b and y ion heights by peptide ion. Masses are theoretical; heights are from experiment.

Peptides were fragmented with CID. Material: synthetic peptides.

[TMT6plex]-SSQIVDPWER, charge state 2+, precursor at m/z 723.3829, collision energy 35
1) mz=1271.647 int=2 [b(9)]
2) mz=1129.564 int=1 [y(9)]
3) mz=859.472 int=100 [b(6)]
4) mz=744.445 int=3 [b(5)]
5) mz=702.321 int=2 [y(5)]
6) mz=645.377 int=4 [b(4)]
7) mz=587.294 int=99 [y(4)]
8) mz=532.293 int=2 [b(3)]

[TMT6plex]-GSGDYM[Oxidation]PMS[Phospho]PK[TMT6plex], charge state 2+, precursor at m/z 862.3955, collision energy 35
1) mz=1437.599 int=2 [y(10)]
2) mz=1350.567 int=2 [y(9)]
3) mz=1348.515 int=12 [b(10)]
4) mz=1293.546 int=2 [y(8)]
5) mz=1251.462 int=15 [b(9)]
6) mz=1178.519 int=6 [y(7)]
7) mz=1084.464 int=5 [b(8)]
8) mz=1015.456 int=6 [y(6)]
9) mz=953.424 int=5 [b(7)]
10) mz=868.420 int=1 [y(5)]
11) mz=771.367 int=24 [y(4)]
12) mz=719.303 int=23 [y(10)^2]
13) mz=709.335 int=10 [b(5)]
14) mz=675.787 int=10 [y(9)^2]
15) mz=647.277 int=11 [y(8)^2]
16) mz=640.327 int=9 [y(3)]
17) mz=589.763 int=9 [y(7)^2]
18) mz=546.272 int=20 [b(4)]
19) mz=508.231 int=3 [y(6)^2]
20) mz=473.328 int=100 [y(2)]
21) mz=431.245 int=7 [b(3)]
22) mz=376.276 int=63 [y(1)]
23) mz=374.224 int=3 [b(2)]
24) mz=287.192 int=5 [b(1)]

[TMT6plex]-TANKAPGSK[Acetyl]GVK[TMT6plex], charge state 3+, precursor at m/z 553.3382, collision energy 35
1) mz=956.536 int=1 [b(8)]
2) mz=943.577 int=21 [y(7)]
3) mz=869.504 int=2 [b(7)]
4) mz=846.525 int=4 [y(6)]
5) mz=789.503 int=3 [y(5)]
6) mz=715.430 int=66 [b(5)]
7) mz=702.471 int=7 [y(4)]
8) mz=644.393 int=7 [b(4)]
9) mz=641.869 int=27 [b(11)^2]
10) mz=628.880 int=3 [y(10)^2]
11) mz=592.335 int=10 [b(10)^2]
12) mz=563.825 int=21 [b(9)^2]
13) mz=532.366 int=76 [y(3)]
14) mz=516.298 int=3 [b(3)]
15) mz=507.811 int=7 [y(8)^2]
16) mz=478.772 int=10 [b(8)^2]
17) mz=475.344 int=9 [y(2)]
18) mz=472.292 int=100 [y(7)^2]
19) mz=435.256 int=5 [b(7)^2]
20) mz=406.745 int=4 [b(6)^2]
21) mz=402.255 int=2 [b(2)]
22) mz=395.255 int=4 [y(5)^2]
23) mz=376.276 int=33 [y(1)]
24) mz=358.219 int=15 [b(5)^2]
25) mz=351.739 int=4 [y(4)^2]
26) mz=322.700 int=5 [b(4)^2]

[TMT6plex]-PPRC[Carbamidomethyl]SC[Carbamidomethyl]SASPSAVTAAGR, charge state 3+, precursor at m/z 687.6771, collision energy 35
1) mz=1481.647 int=2 [y(15)]
2) mz=1321.616 int=3 [y(14)]
3) mz=1234.584 int=3 [y(13)]
4) mz=1232.571 int=11 [b(9)]
5) mz=1145.539 int=8 [b(8)]
6) mz=1074.502 int=9 [b(7)]
7) mz=987.470 int=9 [b(6)]
8) mz=943.956 int=33 [b(17)^2]
9) mz=916.485 int=83 [y(10)]
10) mz=915.445 int=14 [b(16)^2]
11) mz=879.927 int=16 [b(15)^2]
12) mz=867.904 int=14 [y(17)^2]
13) mz=844.408 int=15 [b(14)^2]
14) mz=829.453 int=100 [y(9)]
15) mz=827.440 int=2 [b(5)]
16) mz=819.378 int=5 [y(16)^2]
17) mz=793.884 int=36 [b(13)^2]
18) mz=744.350 int=40 [b(12)^2]
19) mz=740.407 int=3 [b(4)]
20) mz=732.400 int=20 [y(8)]
21) mz=708.832 int=26 [b(11)^2]
22) mz=665.316 int=17 [b(10)^2]
23) mz=661.312 int=20 [y(14)^2]
24) mz=645.368 int=38 [y(7)]
25) mz=617.796 int=28 [y(13)^2]
26) mz=616.789 int=55 [b(9)^2]
27) mz=580.377 int=6 [b(3)]
28) mz=574.331 int=27 [y(6)]
29) mz=573.273 int=34 [b(8)^2]
30) mz=537.755 int=24 [b(7)^2]
31) mz=494.239 int=7 [b(6)^2]
32) mz=475.262 int=28 [y(5)]
33) mz=415.230 int=13 [y(9)^2]
34) mz=414.223 int=4 [b(5)^2]
35) mz=374.215 int=7 [y(4)]
36) mz=370.707 int=2 [b(4)^2]
37) mz=366.704 int=1 [y(8)^2]
38) mz=327.223 int=4 [b(1)]
39) mz=303.178 int=4 [y(3)]
40) mz=290.692 int=3 [b(3)^2]
41) mz=287.669 int=3 [y(6)^2]
42) mz=238.135 int=1 [y(5)^2]
43) mz=232.140 int=2 [y(2)]

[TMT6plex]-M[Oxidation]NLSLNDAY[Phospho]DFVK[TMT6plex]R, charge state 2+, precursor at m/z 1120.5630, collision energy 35
1) mz=1863.920 int=2 [y(13)]
2) mz=1749.877 int=4 [y(12)]
3) mz=1708.749 int=2 [b(12)]
4) mz=1636.793 int=10 [y(11)]
5) mz=1609.681 int=3 [b(11)]
6) mz=1549.761 int=6 [y(10)]
7) mz=1462.612 int=33 [b(10)]
8) mz=1436.677 int=9 [y(9)]
9) mz=1347.585 int=2 [b(9)]
10) mz=1322.634 int=7 [y(8)]
11) mz=1207.607 int=66 [y(7)]
12) mz=1136.570 int=1 [y(6)]
13) mz=1104.556 int=12 [b(8)]
14) mz=1033.519 int=75 [b(7)]
15) mz=932.464 int=6 [y(13)^2]
16) mz=918.492 int=10 [b(6)]
17) mz=893.541 int=12 [y(5)]
18) mz=875.442 int=3 [y(12)^2]
19) mz=818.900 int=4 [y(11)^2]
20) mz=804.449 int=7 [b(5)]
21) mz=778.514 int=100 [y(4)]
22) mz=718.842 int=2 [y(9)^2]
23) mz=691.365 int=8 [b(4)]
24) mz=631.445 int=7 [y(3)]
25) mz=604.333 int=13 [b(3)]
26) mz=532.377 int=9 [y(2)]
27) mz=491.249 int=6 [b(2)]
28) mz=377.206 int=3 [b(1)]

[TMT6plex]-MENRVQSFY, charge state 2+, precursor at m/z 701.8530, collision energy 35
1) mz=1221.625 int=2 [b(8)]
2) mz=1074.556 int=7 [b(7)]
3) mz=1042.495 int=25 [y(8)]
4) mz=987.524 int=12 [b(6)]
5) mz=913.453 int=66 [y(7)]
6) mz=859.466 int=8 [b(5)]
7) mz=799.410 int=9 [y(6)]
8) mz=760.397 int=10 [b(4)]
9) mz=643.309 int=1 [y(5)]
10) mz=611.316 int=100 [b(8)^2]
11) mz=604.296 int=10 [b(3)]
12) mz=544.240 int=2 [y(4)]
13) mz=537.782 int=50 [b(7)^2]
14) mz=521.751 int=1 [y(8)^2]
15) mz=494.266 int=38 [b(6)^2]
16) mz=490.253 int=57 [b(2)]
17) mz=430.237 int=7 [b(5)^2]
18) mz=416.182 int=6 [y(3)]
19) mz=400.208 int=4 [y(6)^2]
20) mz=380.702 int=23 [b(4)^2]
21) mz=361.211 int=21 [b(1)]
22) mz=329.150 int=10 [y(2)]

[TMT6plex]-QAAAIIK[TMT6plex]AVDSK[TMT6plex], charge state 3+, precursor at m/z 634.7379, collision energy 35
1) mz=1218.782 int=1 [y(7)]
2) mz=1105.698 int=2 [y(6)]
3) mz=797.508 int=6 [b(6)]
4) mz=772.992 int=30 [y(11)^2]
5) mz=763.969 int=4 [b(11)^2]
6) mz=748.440 int=11 [y(5)]
7) mz=737.474 int=13 [y(10)^2]
8) mz=720.453 int=100 [b(10)^2]
9) mz=701.955 int=9 [y(9)^2]
10) mz=684.424 int=9 [b(5)]
11) mz=677.403 int=6 [y(4)]
12) mz=666.437 int=4 [y(8)^2]
13) mz=662.939 int=8 [b(9)^2]
14) mz=613.405 int=14 [b(8)^2]
15) mz=609.895 int=9 [y(7)^2]
16) mz=578.335 int=25 [y(3)]
17) mz=577.887 int=15 [b(7)^2]
18) mz=571.340 int=12 [b(4)]
19) mz=553.353 int=5 [y(6)^2]
20) mz=500.303 int=7 [b(3)]
21) mz=463.308 int=54 [y(2)]
22) mz=429.266 int=6 [b(2)]
23) mz=376.276 int=4 [y(1)]
24) mz=358.229 int=9 [b(1)]

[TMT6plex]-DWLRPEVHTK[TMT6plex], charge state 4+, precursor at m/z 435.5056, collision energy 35
1) mz=682.370 int=18 [b(9)^2]
2) mz=644.361 int=6 [b(3)]
3) mz=631.846 int=29 [b(8)^2]
4) mz=563.316 int=94 [b(7)^2]
5) mz=531.276 int=41 [b(2)]
6) mz=513.782 int=12 [b(6)^2]
7) mz=477.323 int=100 [y(2)]
8) mz=470.277 int=12 [y(6)^2]
9) mz=421.750 int=29 [y(5)^2]
10) mz=313.854 int=6 [y(6)^3]
11) mz=239.165 int=6 [y(2)^2]
12) mz=238.488 int=24 [y(4)^3]

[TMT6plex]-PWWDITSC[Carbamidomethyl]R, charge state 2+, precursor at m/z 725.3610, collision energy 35
1) mz=1275.603 int=7 [b(8)]
2) mz=1123.499 int=6 [y(8)]
3) mz=1115.572 int=5 [b(7)]
4) mz=1028.540 int=13 [b(6)]
5) mz=937.420 int=14 [y(7)]
6) mz=927.493 int=13 [b(5)]
7) mz=814.409 int=100 [b(4)]
8) mz=751.340 int=10 [y(6)]
9) mz=699.382 int=12 [b(3)]
10) mz=636.313 int=99 [y(5)]
11) mz=562.253 int=2 [y(8)^2]
12) mz=523.229 int=7 [y(4)]
13) mz=513.302 int=11 [b(2)]
14) mz=469.213 int=2 [y(7)^2]
15) mz=422.182 int=3 [y(3)]
16) mz=376.174 int=8 [y(6)^2]
17) mz=335.150 int=2 [y(2)]

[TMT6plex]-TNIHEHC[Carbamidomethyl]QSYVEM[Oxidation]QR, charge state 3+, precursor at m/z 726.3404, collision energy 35
1) mz=1216.509 int=33 [y(9)]
2) mz=1056.478 int=44 [y(8)]
3) mz=1001.951 int=11 [b(14)^2]
4) mz=961.505 int=22 [b(6)]
5) mz=928.419 int=56 [y(7)]
6) mz=864.404 int=89 [b(12)^2]
7) mz=841.387 int=33 [y(6)]
8) mz=824.446 int=100 [b(5)]
9) mz=799.883 int=33 [b(11)^2]
10) mz=750.349 int=22 [b(10)^2]
11) mz=741.809 int=44 [y(11)^2]
12) mz=695.404 int=78 [b(4)]
13) mz=678.324 int=56 [y(5)]
14) mz=677.287 int=89 [y(10)^2]
15) mz=668.817 int=22 [b(9)^2]
16) mz=625.301 int=78 [b(8)^2]
17) mz=579.255 int=33 [y(4)]
18) mz=561.272 int=67 [b(7)^2]
19) mz=558.345 int=33 [b(3)]
20) mz=481.256 int=89 [b(6)^2]
21) mz=450.213 int=22 [y(3)]
22) mz=445.261 int=11 [b(2)]
23) mz=412.727 int=33 [b(5)^2]
24) mz=348.206 int=11 [b(4)^2]

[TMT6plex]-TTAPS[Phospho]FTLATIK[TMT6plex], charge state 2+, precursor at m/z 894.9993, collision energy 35
1) mz=1458.781 int=7 [y(11)]
2) mz=1413.723 int=11 [b(11)]
3) mz=1357.733 int=7 [y(10)]
4) mz=1300.639 int=3 [b(10)]
5) mz=1286.696 int=56 [y(9)]
6) mz=1199.591 int=15 [b(9)]
7) mz=1189.643 int=56 [y(8)]
8) mz=1128.554 int=6 [b(8)]
9) mz=1022.645 int=51 [y(7)]
10) mz=1015.470 int=4 [b(7)]
11) mz=914.422 int=6 [b(6)]
12) mz=875.576 int=28 [y(6)]
13) mz=774.529 int=19 [y(5)]
14) mz=767.354 int=26 [b(5)]
15) mz=729.894 int=8 [y(11)^2]
16) mz=679.370 int=4 [y(10)^2]
17) mz=661.445 int=34 [y(4)]
18) mz=643.852 int=10 [y(9)^2]
19) mz=600.355 int=4 [b(4)]
20) mz=595.325 int=9 [y(8)^2]
21) mz=590.407 int=36 [y(3)]
22) mz=511.826 int=2 [y(7)^2]
23) mz=503.303 int=100 [b(3)]
24) mz=489.360 int=29 [y(2)]
25) mz=432.266 int=26 [b(2)]
26) mz=376.276 int=86 [y(1)]
27) mz=331.218 int=17 [b(1)]

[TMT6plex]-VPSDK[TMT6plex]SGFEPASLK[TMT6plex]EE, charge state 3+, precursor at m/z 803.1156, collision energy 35
1) mz=1422.731 int=2 [y(11)]
2) mz=1405.773 int=4 [b(9)]
3) mz=1335.699 int=3 [y(10)]
4) mz=1278.678 int=2 [y(9)]
5) mz=1276.730 int=1 [b(8)]
6) mz=1131.609 int=6 [y(8)]
7) mz=1040.054 int=100 [y(15)^2]
8) mz=1002.567 int=44 [y(7)]
9) mz=991.528 int=2 [y(14)^2]
10) mz=985.608 int=1 [b(5)]
11) mz=948.012 int=2 [y(13)^2]
12) mz=905.514 int=3 [y(6)]
13) mz=890.498 int=44 [y(12)^2]
14) mz=887.493 int=2 [b(13)^2]
15) mz=834.477 int=8 [y(5)]
16) mz=830.951 int=2 [b(12)^2]
17) mz=787.435 int=1 [b(11)^2]
18) mz=751.916 int=4 [b(10)^2]
19) mz=747.445 int=4 [y(4)]
20) mz=711.869 int=13 [y(11)^2]
21) mz=703.390 int=30 [b(9)^2]
22) mz=639.843 int=5 [y(9)^2]
23) mz=638.869 int=7 [b(8)^2]
24) mz=634.361 int=7 [y(3)]
25) mz=628.350 int=22 [b(4)]
26) mz=566.308 int=2 [y(8)^2]
27) mz=565.335 int=3 [b(7)^2]
28) mz=536.824 int=2 [b(6)^2]
29) mz=501.787 int=2 [y(7)^2]
30) mz=493.308 int=2 [b(5)^2]
31) mz=329.239 int=21 [b(1)]